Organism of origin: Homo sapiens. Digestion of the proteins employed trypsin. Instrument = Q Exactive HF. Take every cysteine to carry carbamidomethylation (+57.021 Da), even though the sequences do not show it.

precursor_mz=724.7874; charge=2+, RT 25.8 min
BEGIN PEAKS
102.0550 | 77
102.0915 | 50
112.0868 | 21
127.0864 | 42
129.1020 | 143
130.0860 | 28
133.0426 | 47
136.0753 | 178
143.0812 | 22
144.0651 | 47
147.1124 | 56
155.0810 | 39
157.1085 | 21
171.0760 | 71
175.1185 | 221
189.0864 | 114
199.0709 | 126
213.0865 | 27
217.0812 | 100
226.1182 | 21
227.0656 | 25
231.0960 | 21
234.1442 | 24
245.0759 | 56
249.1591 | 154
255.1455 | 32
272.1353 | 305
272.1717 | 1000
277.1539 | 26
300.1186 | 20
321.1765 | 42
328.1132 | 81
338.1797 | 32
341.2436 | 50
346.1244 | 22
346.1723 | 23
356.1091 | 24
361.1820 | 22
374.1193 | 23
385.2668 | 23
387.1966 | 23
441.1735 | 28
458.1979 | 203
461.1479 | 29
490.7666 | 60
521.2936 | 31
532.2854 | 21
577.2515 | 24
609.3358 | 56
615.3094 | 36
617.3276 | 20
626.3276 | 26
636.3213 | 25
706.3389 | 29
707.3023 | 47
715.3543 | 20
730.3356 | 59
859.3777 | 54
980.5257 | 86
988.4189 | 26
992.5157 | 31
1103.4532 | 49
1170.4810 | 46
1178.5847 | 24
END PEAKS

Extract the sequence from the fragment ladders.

Precursor m/z = 724.7874, charge = 2+, neutral mass = 1447.560 Da.

Reading the y ions from the C-terminus, with water plus a proton (19.018) as the start:
y1 175.1185: +156.1007 = R
y2 272.1717: +97.0532 = P
y3 387.1966: +115.0249 = D
y5 615.3094: +228.1128 = a mass that would fit D + L/I, or E + V, or M + P
y6 730.3356: +115.0262 = D
y7 859.3777: +129.0421 = E
y8 988.4189: +129.0412 = tentatively E
y9 1103.4532: +115.0343 = D
The whole peptide (MH+) lies 345.11 above the last y ion, matching an unassigned stretch

Beginning at a proton (1.007), read the b ions from the N-terminus:
b2 217.0812: +216.0739 = a mass that would fit D + T, or E + S
b3 346.1244: +129.0432 = E
b4 461.1479: +115.0235 = D

What the steps support is <216.0739>ED<129.0412>ED<228.1128>DPR; they leave the rest open.

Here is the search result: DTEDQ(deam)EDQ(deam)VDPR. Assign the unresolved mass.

216.0739: DT, 216.075 by calculation
129.0412: Q(deam), 129.043 by calculation
228.1128: Q(deam)V, 228.111 by calculation
Total: 1447.559 Da calculated, 1447.560 Da from the precursor.

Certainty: 99%
Explained peaks: 175.1185 is y1 +R; 272.1717 is y2 +P; 387.1966 is y3 +D; 615.3094 is y5 +Q(deam)V; 730.3356 is y6 +D; 859.3777 is y7 +E; 988.4189 is y8 +Q(deam); 1103.4532 is y9 +D; 217.0812 is b2 +DT; 346.1244 is b3 +E; 461.1479 is b4 +D; 157.1085 is y1-H2O; 255.1455 is y2-NH3; 199.0709 is b2-H2O; 328.1132 is b3-H2O; 189.0864 is a2; 213.0865 is int DP; 227.0656 is int ED-H2O; 231.0960 is int TE; 245.0759 is int ED; 356.1091 is int EDQ(deam)-H2O; 374.1193 is int EDQ(deam); 102.0550 is imm E; 112.0868 is imm R-NH3